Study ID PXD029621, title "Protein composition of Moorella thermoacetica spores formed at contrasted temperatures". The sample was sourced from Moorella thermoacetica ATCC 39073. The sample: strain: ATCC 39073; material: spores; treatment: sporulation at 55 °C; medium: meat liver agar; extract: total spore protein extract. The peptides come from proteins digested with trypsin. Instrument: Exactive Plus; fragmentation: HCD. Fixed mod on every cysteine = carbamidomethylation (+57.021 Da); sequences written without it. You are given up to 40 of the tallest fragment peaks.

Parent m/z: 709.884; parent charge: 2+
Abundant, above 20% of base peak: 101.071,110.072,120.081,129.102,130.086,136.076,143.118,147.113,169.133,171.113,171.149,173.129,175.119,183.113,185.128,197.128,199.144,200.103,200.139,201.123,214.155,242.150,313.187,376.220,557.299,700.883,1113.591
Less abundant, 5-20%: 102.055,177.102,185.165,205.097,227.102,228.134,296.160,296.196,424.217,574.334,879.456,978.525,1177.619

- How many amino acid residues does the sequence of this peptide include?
  It has 12 residues.

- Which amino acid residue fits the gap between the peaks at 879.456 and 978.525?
  The observed gap, 99.069, agrees with the residue mass of valine (V), 99.068.

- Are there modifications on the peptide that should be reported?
  None.

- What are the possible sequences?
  {"QLAQVQDFITQK": 0.99}

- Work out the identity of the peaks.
  101.071 a1
120.081 F immonium
129.102 y1-H2O
130.086 y1-NH3
147.113 y1
214.155 a2
242.150 b2
296.160 b3-NH3
313.187 b3
376.220 y3
424.217 b4-NH3
700.883 p-H2O++
879.456 y7
978.525 y8
1177.619 y10

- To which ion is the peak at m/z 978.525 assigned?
  Peak m/z 978.525 -> y8: the last 8 residues (VQDFITQK), charge 1+.

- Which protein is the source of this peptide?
  Monosaccharide ABC transporter substrate-binding protein, CUT2 family (Moth_0612, Q2RKU7), residues 98 to 109; it is shared, with other genes numbering 2.